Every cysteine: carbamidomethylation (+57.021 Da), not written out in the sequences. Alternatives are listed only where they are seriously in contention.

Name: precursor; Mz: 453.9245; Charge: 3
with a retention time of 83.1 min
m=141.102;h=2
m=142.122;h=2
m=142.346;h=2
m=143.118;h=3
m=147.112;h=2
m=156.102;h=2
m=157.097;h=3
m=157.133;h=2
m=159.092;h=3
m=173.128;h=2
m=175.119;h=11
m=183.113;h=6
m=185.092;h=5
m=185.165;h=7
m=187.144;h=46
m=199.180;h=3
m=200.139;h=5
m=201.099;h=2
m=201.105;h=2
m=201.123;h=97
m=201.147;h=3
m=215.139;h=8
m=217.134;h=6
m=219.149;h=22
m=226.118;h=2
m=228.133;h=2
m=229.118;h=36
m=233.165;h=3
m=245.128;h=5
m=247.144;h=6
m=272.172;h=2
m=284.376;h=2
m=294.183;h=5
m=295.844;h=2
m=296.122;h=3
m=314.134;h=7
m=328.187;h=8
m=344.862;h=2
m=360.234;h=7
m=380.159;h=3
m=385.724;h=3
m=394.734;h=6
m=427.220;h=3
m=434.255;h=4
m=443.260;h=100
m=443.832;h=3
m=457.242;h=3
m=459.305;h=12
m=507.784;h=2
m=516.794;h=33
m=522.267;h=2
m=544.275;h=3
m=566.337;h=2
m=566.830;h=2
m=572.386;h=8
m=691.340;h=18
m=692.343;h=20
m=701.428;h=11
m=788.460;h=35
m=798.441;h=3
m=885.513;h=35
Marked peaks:
  175.119 y1 +R
  360.234 y3 +GK
  459.305 y4 +V
  572.386 y5 +I
  701.428 y6 +E
  788.460 y7 +S
  394.734 y7 2+
  885.513 y8 +P
  443.260 y8 2+
  516.794 y9 2+ +F
  229.118 b2 +DL
  328.187 b3 +V
  385.724 y7-H2O 2+
  434.255 y8-H2O 2+
  507.784 y9-H2O 2+
  457.242 b4-H2O
  201.123 a2
  157.097 int. VG
  185.092 int. PS
  217.134 int. FP-CO
  219.149 int. VF-CO
  245.128 int. FP
  247.144 int. VF
  296.122 int. PSE-H2O
  314.134 int. PSE
  427.220 int. PSEI
Best hit: DLVFPSEIVGKR
Conf.: almost certain, 99%
Calculated monoisotopic mass: 1358.7558 Da | Error: -3.0 ppm | Matched intensity: 73% | Backbone bonds with an ion: 9 of 11 | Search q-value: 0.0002

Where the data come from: Sample origin: Cricetulus griseus. Conditions of this sample: strain: CHO-K1 (monoclonal antibody producing); material: cells; medium: SFM-II; treatment: 37 °C (no shift). The enzyme used for digestion was trypsin. Setup: Orbitrap Eclipse, HCD.